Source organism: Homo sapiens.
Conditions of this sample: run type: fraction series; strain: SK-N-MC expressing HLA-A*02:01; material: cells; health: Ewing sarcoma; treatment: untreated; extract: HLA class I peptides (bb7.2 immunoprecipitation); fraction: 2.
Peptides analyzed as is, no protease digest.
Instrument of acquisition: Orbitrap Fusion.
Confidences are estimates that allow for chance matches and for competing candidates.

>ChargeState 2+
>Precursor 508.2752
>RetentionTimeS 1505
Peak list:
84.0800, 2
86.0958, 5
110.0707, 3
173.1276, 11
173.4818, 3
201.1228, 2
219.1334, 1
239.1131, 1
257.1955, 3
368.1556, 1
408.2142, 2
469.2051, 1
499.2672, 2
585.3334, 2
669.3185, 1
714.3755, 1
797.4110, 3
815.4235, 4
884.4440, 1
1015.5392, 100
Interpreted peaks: y2 (219.1334); y5 (585.3334); y6 (714.3755); y7 (815.4235); y7^2+ (408.2142); b2 (201.1228); b6 (669.3185); b7 (797.4110); b8 (884.4440); a2 (173.1276); parent-H2O^2+ (499.2672); parent (1015.5392); internal TEH (368.1556); internal TEHT (469.2051); imm. K-NH3 (84.0800); imm. L/I (86.0958); imm. H (110.0707)
Putative peptide: SLTEHTKSI
Estimated confidence: confident, 99%
Chemical formula: C43H74N12O16; Calculated monoisotopic mass: 1014.5346 Da; Intensity explained: 96%; Bond coverage: 6 of 8; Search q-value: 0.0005; Protein match: WD repeat-containing protein 76 (WDR76, Q9H967); Protein positions: 490-498; Taxon: Homo sapiens; Observed mass: 1014.536 Da; Order not fixed by the main ion series: S1-L2, H5-T6